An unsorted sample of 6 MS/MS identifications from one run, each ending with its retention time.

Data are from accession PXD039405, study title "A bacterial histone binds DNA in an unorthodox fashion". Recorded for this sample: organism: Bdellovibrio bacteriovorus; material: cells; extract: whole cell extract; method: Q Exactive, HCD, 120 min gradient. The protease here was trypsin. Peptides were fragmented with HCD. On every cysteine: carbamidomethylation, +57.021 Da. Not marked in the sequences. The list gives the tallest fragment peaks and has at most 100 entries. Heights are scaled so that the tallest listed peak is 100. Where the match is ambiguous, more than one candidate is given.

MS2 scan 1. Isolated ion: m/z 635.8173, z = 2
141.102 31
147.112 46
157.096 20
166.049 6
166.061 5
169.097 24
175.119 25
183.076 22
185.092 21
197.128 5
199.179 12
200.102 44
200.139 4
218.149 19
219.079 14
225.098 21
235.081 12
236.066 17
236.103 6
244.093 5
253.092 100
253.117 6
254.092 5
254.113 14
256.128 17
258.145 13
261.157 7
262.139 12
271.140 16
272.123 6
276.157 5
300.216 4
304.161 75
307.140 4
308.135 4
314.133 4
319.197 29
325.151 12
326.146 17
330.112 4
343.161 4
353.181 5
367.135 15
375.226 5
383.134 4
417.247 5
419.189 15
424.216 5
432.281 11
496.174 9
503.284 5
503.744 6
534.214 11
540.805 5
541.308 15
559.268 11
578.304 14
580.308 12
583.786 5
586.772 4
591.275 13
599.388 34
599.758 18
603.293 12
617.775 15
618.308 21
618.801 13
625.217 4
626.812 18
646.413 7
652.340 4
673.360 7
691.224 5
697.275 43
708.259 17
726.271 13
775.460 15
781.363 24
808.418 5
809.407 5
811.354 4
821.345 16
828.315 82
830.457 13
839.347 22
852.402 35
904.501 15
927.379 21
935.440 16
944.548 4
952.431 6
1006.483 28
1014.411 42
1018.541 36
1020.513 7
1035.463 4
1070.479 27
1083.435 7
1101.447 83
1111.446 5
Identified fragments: 253.092 (b2); 147.112 (y1); 1018.541 (y9); 319.197 (y3); 839.347 (b7); 225.098 (a2); 218.149 (y2); 626.812 (prec-H2O^2+); 708.259 (b6-H2O); 821.345 (b7-H2O); 904.501 (y8); 367.135 (b3); 775.460 (y7); 578.304 (y10^2+); 726.271 (b6); 235.081 (b2-H2O); 432.281 (y4); 496.174 (b4); 646.413 (y6); 952.431 (b8); 625.217 (b5); 811.354 (a7); 200.139 (y2-H2O); 1035.463 (b9-H2O)
Candidates:
#1 DHNEETLLTAK (prob. 99%)
Probable co-eluting peptide: APSSVMYDDER (2+), giving 169.097 (b2); 175.119 (y1); 256.128 (b3); 304.161 (y2); 343.161 (b4); 419.189 (y3); 534.214 (y4); 697.275 (y5); 828.315 (y6); 1101.447 (y9)
Elution time: 58.0 minutes

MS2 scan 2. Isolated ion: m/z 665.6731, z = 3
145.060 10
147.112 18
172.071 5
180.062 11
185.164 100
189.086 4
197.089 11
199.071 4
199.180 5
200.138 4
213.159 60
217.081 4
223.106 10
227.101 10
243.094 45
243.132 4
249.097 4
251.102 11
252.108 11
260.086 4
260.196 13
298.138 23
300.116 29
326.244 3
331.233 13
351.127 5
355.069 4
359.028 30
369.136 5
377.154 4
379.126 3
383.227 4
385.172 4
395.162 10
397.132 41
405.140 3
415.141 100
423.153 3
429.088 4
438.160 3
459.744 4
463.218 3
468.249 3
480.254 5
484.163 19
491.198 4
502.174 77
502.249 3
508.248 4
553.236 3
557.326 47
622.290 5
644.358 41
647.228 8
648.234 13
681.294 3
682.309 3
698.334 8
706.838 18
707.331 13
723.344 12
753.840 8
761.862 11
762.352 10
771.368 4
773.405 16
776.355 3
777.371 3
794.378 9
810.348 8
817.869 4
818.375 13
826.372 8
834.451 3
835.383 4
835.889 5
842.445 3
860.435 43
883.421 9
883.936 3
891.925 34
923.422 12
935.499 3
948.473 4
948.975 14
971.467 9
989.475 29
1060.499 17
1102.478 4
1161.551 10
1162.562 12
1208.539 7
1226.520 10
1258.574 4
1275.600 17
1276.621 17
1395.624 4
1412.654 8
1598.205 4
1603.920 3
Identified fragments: 185.164 (a2); 213.159 (b2); 557.326 (y5); 860.435 (y8); 644.358 (y6); 891.925 (y16^2+); 989.475 (y9); 298.138 (int. PEA); 706.838 (y13^2+); 147.112 (y1); 1060.499 (y10); 1275.600 (y12); 773.405 (y7); 331.233 (y3); 260.196 (y2); 1162.562 (y11 iso1); 761.862 (y14-H2O^2+); 252.108 (int. HN); 227.101 (int. PE); 1161.551 (y11); 762.352 (y14-NH3^2+); 971.467 (y9-H2O); 883.421 (y16-NH3^2+); 826.372 (y15-H2O^2+); 1412.654 (y13); 835.889 (y15^2+ iso1); 385.172 (int. SPEA); 948.473 (y17^2+); 508.248 (int. IEQH); 835.383 (y15^2+); 199.071 (int. ES-H2O); 189.086 (int. ES-CO); 1395.624 (y13-NH3); 1258.574 (y12-NH3); 217.081 (int. ES); 243.132 (int. IE); 834.451 (b7); 935.499 (b8); 326.244 (b3); 468.249 (b8^2+)
Candidates:
#1 VLIEQHNTAESESPEAIK (prob. 99%)
Elution time: 62.5 minutes

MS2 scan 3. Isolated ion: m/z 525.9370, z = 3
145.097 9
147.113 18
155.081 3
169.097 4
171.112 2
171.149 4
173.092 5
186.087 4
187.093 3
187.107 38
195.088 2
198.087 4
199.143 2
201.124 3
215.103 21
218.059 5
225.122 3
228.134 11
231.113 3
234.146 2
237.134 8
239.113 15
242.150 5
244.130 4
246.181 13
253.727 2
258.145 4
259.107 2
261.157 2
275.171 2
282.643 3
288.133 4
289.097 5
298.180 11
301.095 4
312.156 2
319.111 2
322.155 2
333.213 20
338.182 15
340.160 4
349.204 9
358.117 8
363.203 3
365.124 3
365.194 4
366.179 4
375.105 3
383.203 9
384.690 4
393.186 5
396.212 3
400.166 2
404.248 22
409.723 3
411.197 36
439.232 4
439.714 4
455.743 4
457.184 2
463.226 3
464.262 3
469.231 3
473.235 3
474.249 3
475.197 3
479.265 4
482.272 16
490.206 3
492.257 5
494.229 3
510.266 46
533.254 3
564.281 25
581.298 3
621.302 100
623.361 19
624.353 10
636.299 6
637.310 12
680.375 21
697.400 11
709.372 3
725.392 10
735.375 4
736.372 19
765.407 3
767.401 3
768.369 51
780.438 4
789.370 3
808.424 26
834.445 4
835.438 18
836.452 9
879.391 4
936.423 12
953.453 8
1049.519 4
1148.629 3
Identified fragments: 621.302 (y6); 768.369 (y7); 510.266 (b5); 187.107 (int. SV); 411.197 (b4); 808.424 (b8); 564.281 (y5); 404.248 (y4); 680.375 (b7); 333.213 (y3); 147.113 (y1); 482.272 (a5); 338.182 (int. THV); 239.113 (int. TH); 246.181 (y2); 936.423 (y9-NH3); 383.203 (a4); 145.097 (a2); 237.134 (int. HV); 953.453 (y9); 218.059 (int. GC); 393.186 (b4-H2O); 492.257 (b5-H2O); 289.097 (int. GCA); 173.092 (b2); 169.097 (int. SV-H2O); 439.232 (int. TTHV); 439.714 (y8-H2O^2+); 1049.519 (y10-NH3); 258.145 (int. ASV); 186.087 (int. GQ); 384.690 (y7^2+); 879.391 (y8-NH3); 340.160 (int. TTH); 780.438 (a8); 396.212 (b8-NH3^2+); 282.643 (y5^2+); 155.081 (b2-H2O); 171.112 (int. LG)
Candidates:
#1 ATTHVLGQFGCASVK (prob. 99%)
Elution time: 66.4 minutes

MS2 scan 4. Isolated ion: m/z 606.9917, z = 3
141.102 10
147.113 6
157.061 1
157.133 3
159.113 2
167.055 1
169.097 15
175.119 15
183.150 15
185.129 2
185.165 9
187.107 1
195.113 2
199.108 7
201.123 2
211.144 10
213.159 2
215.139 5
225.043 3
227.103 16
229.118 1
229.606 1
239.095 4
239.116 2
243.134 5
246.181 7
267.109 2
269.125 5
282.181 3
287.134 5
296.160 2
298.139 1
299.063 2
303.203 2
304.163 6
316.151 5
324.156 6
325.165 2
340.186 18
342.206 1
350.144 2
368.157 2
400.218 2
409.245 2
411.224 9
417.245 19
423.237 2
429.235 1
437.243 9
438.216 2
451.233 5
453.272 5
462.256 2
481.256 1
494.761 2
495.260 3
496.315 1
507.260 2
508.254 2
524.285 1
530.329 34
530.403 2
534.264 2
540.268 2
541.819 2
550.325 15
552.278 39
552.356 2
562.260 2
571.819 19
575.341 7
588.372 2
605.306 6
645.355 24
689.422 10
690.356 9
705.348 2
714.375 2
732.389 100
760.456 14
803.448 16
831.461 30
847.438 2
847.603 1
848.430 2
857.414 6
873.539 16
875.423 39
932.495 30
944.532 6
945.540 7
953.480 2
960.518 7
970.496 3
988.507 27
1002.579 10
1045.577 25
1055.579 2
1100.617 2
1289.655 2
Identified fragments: 732.389 (y6); 552.278 (b5); 875.423 (b8); 530.329 (y4); 831.461 (y7); 988.507 (b9); 645.355 (y5); 417.245 (y3); 340.186 (int. PEL); 227.103 (int. PE); 175.119 (y1); 185.165 (int. LV-CO); 437.243 (int. PPEL); 199.108 (int. TP); 960.518 (a9); 945.540 (y8 iso1); 857.414 (b8-H2O); 304.163 (y2); 324.156 (int. PPE); 944.532 (y8); 316.151 (int. SDI); 451.233 (b4); 215.139 (int. LE-CO); 243.134 (int. LE); 287.134 (y2-NH3); 157.133 (a2); 970.496 (b9-H2O); 438.216 (b8^2+); 534.264 (b5-H2O); 1055.579 (y9-H2O); 201.123 (int. DI-CO); 400.218 (y3-NH3); 267.109 (int. EH); 714.375 (y6-H2O); 368.157 (int. EHT); 159.113 (int. VS-CO); 494.761 (b9^2+); 296.160 (b3-H2O); 213.159 (int. LV); 350.144 (int. EHT-H2O); 1289.655 (b12); 325.165 (b6^2+); 239.116 (int. HT); 185.129 (b2); 423.237 (a4); 195.113 (int. PP); 429.235 (int. ELVS); 524.285 (a5); 298.139 (int. SDI-H2O); 187.107 (int. VS); 229.118 (int. DI)
Candidates:
#1 ALEHTPPELVSDIIER (prob. 99%)
Probable co-eluting peptide: APLELDLSEVK (2+), giving 147.113 (y1); 169.097 (b2); 246.181 (y2); 282.181 (b3); 411.224 (b4); 462.256 (y4); 575.341 (y5); 803.448 (y7); 932.495 (y8); 1045.577 (y9)
Elution time: 110.2 minutes

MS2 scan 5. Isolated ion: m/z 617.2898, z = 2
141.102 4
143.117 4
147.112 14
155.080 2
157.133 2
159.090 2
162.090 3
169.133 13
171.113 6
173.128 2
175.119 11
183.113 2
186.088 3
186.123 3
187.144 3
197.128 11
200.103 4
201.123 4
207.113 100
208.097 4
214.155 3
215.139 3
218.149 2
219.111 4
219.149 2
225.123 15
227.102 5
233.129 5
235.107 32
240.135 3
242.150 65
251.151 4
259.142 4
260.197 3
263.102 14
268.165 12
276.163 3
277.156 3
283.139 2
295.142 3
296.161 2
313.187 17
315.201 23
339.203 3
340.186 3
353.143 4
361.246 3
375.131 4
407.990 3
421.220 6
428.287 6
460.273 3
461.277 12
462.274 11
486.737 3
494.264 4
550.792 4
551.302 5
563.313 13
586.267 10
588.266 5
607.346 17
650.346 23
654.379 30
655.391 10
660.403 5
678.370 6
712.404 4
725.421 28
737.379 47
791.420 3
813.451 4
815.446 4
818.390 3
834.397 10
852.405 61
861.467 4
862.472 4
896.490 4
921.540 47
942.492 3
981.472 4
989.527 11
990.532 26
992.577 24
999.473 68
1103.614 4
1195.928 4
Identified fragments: 207.113 (a2); 999.473 (y9); 852.405 (y8); 737.379 (y7); 235.107 (b2); 650.346 (y6); 563.313 (y5); 175.119 (y1); 834.397 (y8-H2O); 259.142 (y2-NH3); 276.163 (y2)
Candidates:
#1 SFFDSSTSVTR (prob. 99%)
Probable co-eluting peptide: LQAPVAPELPAK (2+), giving 147.112 (y1); 218.149 (y2); 242.150 (b2); 313.187 (b3); 315.201 (y3); 428.287 (y4); 654.379 (y6); 725.421 (y7); 921.540 (y9); 992.577 (y10)
Elution time: 86.8 minutes

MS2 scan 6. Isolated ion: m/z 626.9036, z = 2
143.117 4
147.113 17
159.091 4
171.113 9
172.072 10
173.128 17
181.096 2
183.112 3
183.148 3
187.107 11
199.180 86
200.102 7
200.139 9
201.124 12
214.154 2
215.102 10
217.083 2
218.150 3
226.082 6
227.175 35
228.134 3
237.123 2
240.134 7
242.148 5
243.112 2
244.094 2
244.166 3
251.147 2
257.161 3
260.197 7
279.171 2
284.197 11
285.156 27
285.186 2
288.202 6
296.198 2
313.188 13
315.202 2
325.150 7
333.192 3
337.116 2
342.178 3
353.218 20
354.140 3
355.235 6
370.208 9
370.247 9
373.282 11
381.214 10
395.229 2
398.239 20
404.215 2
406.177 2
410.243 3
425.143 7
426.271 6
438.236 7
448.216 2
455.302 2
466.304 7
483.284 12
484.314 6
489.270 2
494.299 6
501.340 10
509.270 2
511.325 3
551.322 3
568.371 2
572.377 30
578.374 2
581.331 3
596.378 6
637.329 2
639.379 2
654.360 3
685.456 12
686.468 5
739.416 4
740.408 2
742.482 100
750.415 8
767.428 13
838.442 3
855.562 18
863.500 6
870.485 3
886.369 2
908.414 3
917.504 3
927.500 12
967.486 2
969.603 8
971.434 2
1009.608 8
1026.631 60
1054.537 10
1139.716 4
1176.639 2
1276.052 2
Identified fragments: 742.482 (y7); 199.180 (a2); 1026.631 (y10); 227.175 (b2); 572.377 (y5); 285.156 (int. LGN); 398.239 (b4); 855.562 (y8); 147.113 (y1); 313.188 (int. IAQ); 685.456 (y6); 373.282 (y3); 284.197 (b3); 381.214 (b4-NH3); 172.072 (int. GN); 501.340 (y4); 171.113 (int. LG); 200.139 (int. NI-CO); 370.208 (int. GIAQ); 370.247 (a4); 969.603 (y9); 1009.608 (y10-NH3); 200.102 (int. AQ); 260.197 (y2); 863.500 (b9-NH3); 484.314 (y4-NH3); 355.235 (int. QLI); 494.299 (b5-NH3); 426.271 (int. IAQL); 242.148 (int. QL); 143.117 (int. LG-CO); 1139.716 (y11); 551.322 (b6-NH3); 511.325 (b5); 228.134 (int. NI); 342.178 (int. GNIG); 214.154 (int. QL-CO)
Candidates:
#1 LLGNIGIAQLIK (prob. 98%)
Elution time: 125.4 minutes